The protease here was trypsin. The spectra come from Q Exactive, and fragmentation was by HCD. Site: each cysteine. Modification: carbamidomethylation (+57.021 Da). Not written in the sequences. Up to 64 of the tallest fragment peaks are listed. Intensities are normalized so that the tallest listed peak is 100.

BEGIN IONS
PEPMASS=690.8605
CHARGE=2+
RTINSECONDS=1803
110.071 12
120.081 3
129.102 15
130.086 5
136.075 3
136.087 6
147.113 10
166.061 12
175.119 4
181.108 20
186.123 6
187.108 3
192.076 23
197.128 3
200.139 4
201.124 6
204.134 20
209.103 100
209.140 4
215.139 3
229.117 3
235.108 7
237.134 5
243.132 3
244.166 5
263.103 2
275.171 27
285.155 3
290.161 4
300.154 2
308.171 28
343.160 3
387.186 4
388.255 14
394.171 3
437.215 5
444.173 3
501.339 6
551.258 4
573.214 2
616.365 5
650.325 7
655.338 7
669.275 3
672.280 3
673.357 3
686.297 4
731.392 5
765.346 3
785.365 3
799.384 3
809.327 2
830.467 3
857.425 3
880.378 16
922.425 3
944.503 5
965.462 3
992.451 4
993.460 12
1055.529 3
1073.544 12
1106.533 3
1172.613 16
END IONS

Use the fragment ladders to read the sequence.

Precursor at m/z 690.8605 and 2+, hence neutral mass 1379.706 Da.

y series from the C-terminal end, starting value H2O + H+ (19.018):
y1 147.113: +128.095 = K
y2 204.134: +57.021 = G
y3 275.171: +71.037 = A
y4 388.255: +113.084 = L/I
y5 501.339: +113.084 = L/I
y6 616.365: +115.026 = D
y7 731.392: +115.027 = D
y8 830.467: +99.075 = V
y9 944.503: +114.036 = N
y10 1073.544: +129.041 = E
y11 1172.613: +99.069 = V
From the last y ion to the whole peptide (MH+): 208.10 = perhaps A + H (order unknown)

The b ladder begins at 1.007 (a proton) and is read from the N-terminus:
b2 209.103: +208.096 = perhaps A + H (order unknown)
b3 308.171: +99.068 = V
b4 437.215: +129.044 = E
b5 551.258: +114.043 = N
b6 650.325: +99.067 = V
b7 765.346: +115.021 = D
b8 880.378: +115.032 = D
b9 993.460: +113.082 = L/I

These singly charged ions give only part of the sequence: (208.096 Da)VENVDDLLAGK. L = Leu or Ile.

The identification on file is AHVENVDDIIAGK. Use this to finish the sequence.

AH weighs 208.096, for the gap of 208.096.
Whole peptide: calculated 1379.704 Da, measured 1379.706.

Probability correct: 99%
Peak annotations: immonium H 110.071; y1-H2O 129.102; y1-NH3 130.086; y1 147.113; a2 181.108; y2-H2O 186.123; y2-NH3 187.108; int(VE-CO) 201.124; y2 204.134; b2 209.103; int(HV-CO) 209.140; int(VE) 229.117; int(HV) 237.134; y3 275.171; b3-H2O 290.161; b3 308.171; int(VEN) 343.160; y4 388.255; b4 437.215; int(NVDD) 444.173; y5 501.339; b5 551.258; y6 616.365; b6 650.325; y12²⁺ 655.338; y7 731.392; b7 765.346; y8 830.467; b8 880.378; y9 944.503; a9 965.462; b9 993.460; y10-H2O 1055.529; y10 1073.544; y11 1172.613